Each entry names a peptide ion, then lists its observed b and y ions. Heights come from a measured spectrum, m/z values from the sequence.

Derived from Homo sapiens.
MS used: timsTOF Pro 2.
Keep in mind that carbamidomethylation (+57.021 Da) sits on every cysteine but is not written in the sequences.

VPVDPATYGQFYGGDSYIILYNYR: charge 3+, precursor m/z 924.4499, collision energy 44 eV
338.182 <819> y2, 411.224 <472> b4, 452.225 <456> y3, 477.774 <370> y7²⁺
508.277 <231> b5, 579.314 <267> b6, 615.289 <778> y4, 660.335 <244> y10²⁺
680.361 <202> b7, 717.357 <389> y12²⁺, 728.373 <736> y5, 841.457 <999> y6
843.425 <263> b8, 872.422 <250> y14²⁺, 900.446 <132> b9, 936.452 <209> y15²⁺
954.541 <585> y7, 964.963 <302> y16²⁺, 1028.505 <305> b10, 1117.604 <363> y8
1175.573 <370> b11, 1204.636 <119> y9, 1238.576 <222> y21²⁺, 1319.663 <116> y10
1338.636 <263> b12, 1376.684 <247> y11, 1395.658 <183> b13, 1433.706 <318> y12
1452.679 <247> b14, 1567.706 <116> b15

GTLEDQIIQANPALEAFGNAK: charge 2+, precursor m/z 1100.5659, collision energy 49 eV
389.214 <906> y4, 401.203 <669> b4, 536.283 <577> y5, 607.320 <762> y6
644.289 <484> b6, 736.362 <834> y7, 757.373 <618> b7, 849.446 <700> y8
870.457 <927> b8, 920.484 <103> y9, 998.515 <577> b9, 1017.536 <999> y10
1069.552 <803> b10, 1131.579 <360> y11, 1183.595 <299> b11, 1202.616 <937> y12
1330.675 <546> y13, 1443.759 <227> y14, 1464.769 <587> b14

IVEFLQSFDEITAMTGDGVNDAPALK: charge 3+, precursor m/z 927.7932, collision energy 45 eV
213.160 <414> b2, 260.197 <509> y2, 331.234 <547> y3, 342.202 <495> b3
428.287 <490> y4, 489.271 <390> b4, 499.324 <309> y5, 579.293 <757> y12²⁺
602.355 <961> b5, 614.351 <371> y6, 644.814 <557> y13²⁺, 728.394 <804> y7
730.413 <509> b6, 730.856 <342> y15²⁺, 817.445 <328> b7, 827.462 <419> y8
884.484 <709> y9, 964.514 <109> b8, 999.511 <780> y10, 1056.532 <999> y11
1079.541 <342> b9, 1090.512 <219> y21²⁺, 1157.580 <580> y12, 1208.583 <157> b10
1288.620 <224> y13, 1321.667 <100> b11, 1359.657 <347> y14, 1422.715 <342> b12
1460.705 <95> y15

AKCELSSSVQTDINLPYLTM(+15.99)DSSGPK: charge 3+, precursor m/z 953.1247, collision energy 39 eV
301.187 <559> y3, 545.763 <768> b10²⁺, 590.278 <657> y6, 602.297 <363> b5
606.284 <999> y11²⁺, 653.801 <559> b12²⁺, 689.329 <335> b6, 710.343 <705> b13²⁺
737.313 <314> y7, 767.364 <552> b14²⁺, 776.361 <468> b7, 823.906 <740> b15²⁺
838.361 <349> y8, 951.445 <636> y9, 953.964 <594> b17²⁺, 1010.506 <265> b18²⁺
1114.509 <272> y10, 1128.539 <566> y21²⁺, 1192.061 <63> b21²⁺, 1211.561 <496> y11
1306.594 <538> b12, 1307.604 <650> b24²⁺

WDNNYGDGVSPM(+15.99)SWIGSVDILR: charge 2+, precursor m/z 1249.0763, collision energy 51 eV
416.156 <784> b3, 516.314 <530> y4, 530.199 <407> b4, 693.263 <999> b5
702.414 <476> y6, 750.284 <461> b6, 759.436 <530> y7, 865.311 <577> b7
872.520 <492> y8, 1021.401 <577> b9, 1058.599 <599> y9, 1145.631 <615> y10
1389.719 <177> y12, 1476.752 <423> y13

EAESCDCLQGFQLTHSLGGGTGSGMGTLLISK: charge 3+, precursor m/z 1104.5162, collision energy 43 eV
234.145 <355> y2, 330.130 <522> b3, 347.229 <455> y3, 417.162 <180> b4
460.313 <319> y4, 532.294 <416> y11²⁺, 573.397 <348> y5, 577.192 <484> b5
582.818 <46> y12²⁺, 611.329 <24> y13²⁺, 639.840 <262> y14²⁺, 668.350 <177> y15²⁺
674.445 <163> y6, 692.219 <231> b6, 724.893 <109> y16²⁺, 731.466 <379> y7
768.409 <49> y17²⁺, 836.938 <462> y18²⁺, 852.250 <333> b7, 862.507 <148> y8
887.462 <880> y19²⁺, 888.869 <481> b15²⁺, 919.528 <374> y9, 932.385 <156> b16²⁺
944.004 <763> y20²⁺, 965.334 <549> b8, 988.927 <715> b17²⁺, 1006.560 <258> y10
1008.033 <999> y21²⁺, 1017.438 <452> b18²⁺, 1045.949 <231> b19²⁺, 1063.582 <343> y11
1074.460 <306> b20²⁺, 1081.567 <199> y22²⁺, 1093.392 <566> b9, 1110.078 <865> y23²⁺
1124.984 <301> b21²⁺, 1150.414 <282> b10, 1153.494 <87> b22²⁺, 1164.629 <243> y12
1174.107 <912> y24²⁺, 1197.010 <53> b23²⁺, 1221.651 <151> y13, 1225.521 <68> b24²⁺
1230.649 <211> y25²⁺, 1278.672 <156> y14, 1291.041 <109> b25²⁺, 1297.482 <151> b11
1310.665 <190> y26²⁺, 1319.552 <100> b26²⁺, 1335.694 <316> y15, 1368.178 <250> y27²⁺
1370.076 <22> b27²⁺, 1425.541 <131> b12, 1426.618 <131> b28²⁺, 1448.193 <168> y28²⁺
1448.778 <187> y16, 1483.160 <173> b29²⁺, 1491.710 <258> y29²⁺, 1535.810 <185> y17
1538.625 <100> b13, 1539.702 <124> b30²⁺, 1556.231 <24> y30²⁺, 1583.218 <122> b31²⁺
1639.673 <136> b14

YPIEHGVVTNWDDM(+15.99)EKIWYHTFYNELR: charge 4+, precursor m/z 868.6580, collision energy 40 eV
288.203 <921> y2, 374.207 <565> b3, 417.246 <627> y3, 498.761 <527> b9²⁺
503.250 <681> b4, 531.289 <410> y4, 540.267 <837> y8²⁺, 694.352 <720> y5
771.380 <999> y11²⁺, 841.420 <550> y6, 942.468 <310> y7, 1079.527 <209> y8
1197.049 <635> b19²⁺

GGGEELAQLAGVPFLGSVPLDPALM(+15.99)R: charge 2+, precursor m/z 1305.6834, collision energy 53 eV
603.328 <989> y5, 614.278 <775> b7, 742.337 <530> b8, 855.421 <479> b9
926.458 <530> b10, 928.492 <520> y8, 983.479 <224> b11, 1027.560 <92> y9
1082.548 <999> b12, 1496.774 <92> b16, 1528.819 <92> y14

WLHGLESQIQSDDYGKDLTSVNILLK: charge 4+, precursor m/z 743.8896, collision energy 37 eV
437.230 <283> b3, 532.780 <588> b9²⁺, 596.809 <660> b10²⁺, 600.408 <394> y5
607.335 <50> b5, 650.895 <688> y12²⁺, 699.476 <372> y6, 732.427 <466> y13²⁺
736.378 <488> b6, 786.508 <427> y7, 823.410 <566> b7, 847.454 <533> y15²⁺
887.556 <500> y8, 890.970 <999> y16²⁺, 951.468 <422> b8, 954.999 <527> y17²⁺
1011.541 <472> y18²⁺, 1064.552 <416> b9, 1075.571 <161> y19²⁺, 1300.783 <289> y12

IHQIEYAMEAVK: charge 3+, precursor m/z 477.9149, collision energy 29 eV
147.113 <66> y1, 251.150 <419> b2, 379.209 <999> b3, 446.261 <257> y4
492.293 <757> b4, 577.301 <617> y5, 621.336 <316> b5, 643.316 <514> b11²⁺
648.339 <551> y6, 784.399 <925> b6, 811.402 <507> y7, 855.436 <485> b7
940.444 <389> y8

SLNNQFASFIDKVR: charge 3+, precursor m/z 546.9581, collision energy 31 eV
274.187 <180> y2, 315.166 <100> b3, 315.700 <191> y5²⁺, 389.235 <182> y6²⁺
402.282 <97> y3, 429.209 <93> b4, 432.751 <138> y7²⁺, 468.269 <141> y8²⁺
517.309 <292> y4, 541.803 <260> y9²⁺, 557.268 <100> b5, 605.833 <168> y10²⁺
630.393 <680> y5, 662.854 <113> y11²⁺, 683.344 <96> b12²⁺, 704.336 <267> b6
719.875 <999> y12²⁺, 775.373 <14> b7, 776.418 <168> y13²⁺, 777.462 <542> y6
862.405 <88> b8, 864.494 <506> y7, 935.531 <720> y8, 1082.599 <458> y9
1210.658 <116> y10, 1324.701 <58> y11

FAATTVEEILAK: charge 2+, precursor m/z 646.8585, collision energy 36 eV
391.198 <340> b4, 492.245 <278> b5, 573.361 <505> y5, 702.403 <505> y6
720.356 <318> b7, 801.472 <999> y7, 902.519 <358> y8, 962.483 <346> b9
1003.567 <193> y9, 1074.604 <278> y10, 1145.641 <210> y11